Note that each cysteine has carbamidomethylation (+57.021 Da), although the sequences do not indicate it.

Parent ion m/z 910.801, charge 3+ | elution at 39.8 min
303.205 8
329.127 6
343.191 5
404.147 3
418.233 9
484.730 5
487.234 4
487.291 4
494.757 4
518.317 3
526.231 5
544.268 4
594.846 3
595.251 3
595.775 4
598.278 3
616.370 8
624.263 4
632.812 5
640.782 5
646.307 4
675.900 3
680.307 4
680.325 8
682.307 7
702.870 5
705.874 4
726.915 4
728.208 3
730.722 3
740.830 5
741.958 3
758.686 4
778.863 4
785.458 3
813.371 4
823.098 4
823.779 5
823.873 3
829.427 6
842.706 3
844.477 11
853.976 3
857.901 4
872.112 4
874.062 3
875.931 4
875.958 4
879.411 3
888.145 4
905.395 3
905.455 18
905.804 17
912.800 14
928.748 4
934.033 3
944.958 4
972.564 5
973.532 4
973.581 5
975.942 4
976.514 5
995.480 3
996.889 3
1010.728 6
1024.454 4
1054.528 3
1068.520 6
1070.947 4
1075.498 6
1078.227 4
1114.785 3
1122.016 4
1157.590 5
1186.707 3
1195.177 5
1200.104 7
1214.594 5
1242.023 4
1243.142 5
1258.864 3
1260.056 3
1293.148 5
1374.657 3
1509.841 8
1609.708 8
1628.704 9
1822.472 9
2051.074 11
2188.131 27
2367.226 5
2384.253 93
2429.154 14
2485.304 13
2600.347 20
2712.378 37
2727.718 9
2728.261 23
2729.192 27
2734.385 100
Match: MNTPVHTENQAGTYTLKDIVVDGVK 99%
Modified residues: none
Formula: C118H192N32O40S
Monoisotopic mass: 2729.3694 Da
Share of listed intensity explained: 31%
Bonds covered: 12 of 24
Source protein: Outer membrane protein assembly factor BamA (bamA, A0A3M7LES7)
Order not shown by the fragments: M1-N2, P4-V5, T7-N9, Q10-G12, T13-Y14, T15-L16, D18-I19, G23-K25
Labelled peaks: y3+ at 303.205, b3-H2O+ at 329.127, y4+ at 418.233, b5-NH3+ at 526.231, y6+ at 616.370, b12++ at 640.782, b6+ at 680.325, b13-H2O++ at 682.307, y8+ at 844.477, y16++ at 853.976, y9+ at 972.564, b9+ at 1024.454, y11+ at 1186.707, b22++ at 1214.594, y23++ at 1243.142, b15-NH3+ at 1628.704, y19+ at 2051.074, y20+ at 2188.131, y22-NH3+ at 2367.226, y22+ at 2384.253, y23+ at 2485.304

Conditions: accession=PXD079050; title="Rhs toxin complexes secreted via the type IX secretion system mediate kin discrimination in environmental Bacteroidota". The sample was prepared from Chryseobacterium nematophagum. The study asks how Rhs toxin complexes (RtnA, RtnB, RtnC) of Chryseobacterium nematophagum are secreted and whether secretion depends on the type IX secretion system. Culture supernatant proteins (secretomes) from wild type and a T9SS mutant were compared by label-free proteomics, three replicates each. Enzymatic digestion was performed using trypsin. The spectra were recorded on timsTOF HT.